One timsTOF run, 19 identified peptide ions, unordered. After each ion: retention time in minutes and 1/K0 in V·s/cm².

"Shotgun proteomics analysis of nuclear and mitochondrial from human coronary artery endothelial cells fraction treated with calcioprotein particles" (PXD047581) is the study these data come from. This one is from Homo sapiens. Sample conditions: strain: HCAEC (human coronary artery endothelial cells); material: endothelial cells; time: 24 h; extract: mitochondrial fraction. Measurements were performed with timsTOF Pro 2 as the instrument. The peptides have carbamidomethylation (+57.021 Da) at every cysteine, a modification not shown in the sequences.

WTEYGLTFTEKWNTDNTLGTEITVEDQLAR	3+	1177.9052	47.8	1.134
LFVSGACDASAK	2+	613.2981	16.1	0.900
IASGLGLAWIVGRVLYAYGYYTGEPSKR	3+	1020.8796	52.9	1.248
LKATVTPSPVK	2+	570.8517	11.5	0.885
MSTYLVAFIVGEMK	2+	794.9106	51.6	1.110
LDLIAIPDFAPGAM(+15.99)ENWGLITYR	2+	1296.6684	52.8	1.349
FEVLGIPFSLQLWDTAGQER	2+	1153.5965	53.7	1.276
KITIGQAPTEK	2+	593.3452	10.9	0.901
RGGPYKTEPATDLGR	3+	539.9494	9.5	0.852
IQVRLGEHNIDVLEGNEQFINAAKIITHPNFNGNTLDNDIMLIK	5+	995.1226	50.1	1.127
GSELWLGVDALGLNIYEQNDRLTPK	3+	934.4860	50.2	1.139
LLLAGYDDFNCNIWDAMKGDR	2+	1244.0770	47.9	1.303
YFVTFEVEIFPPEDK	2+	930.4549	50.4	1.147
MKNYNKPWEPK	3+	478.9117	9.6	0.769
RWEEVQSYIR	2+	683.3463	21.7	0.973
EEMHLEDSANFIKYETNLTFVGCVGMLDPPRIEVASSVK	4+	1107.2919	50.0	1.261
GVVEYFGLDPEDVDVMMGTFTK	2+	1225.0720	52.5	1.323
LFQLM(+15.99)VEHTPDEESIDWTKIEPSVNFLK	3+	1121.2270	48.9	1.166
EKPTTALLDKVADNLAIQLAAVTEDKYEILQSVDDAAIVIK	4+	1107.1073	53.4	1.095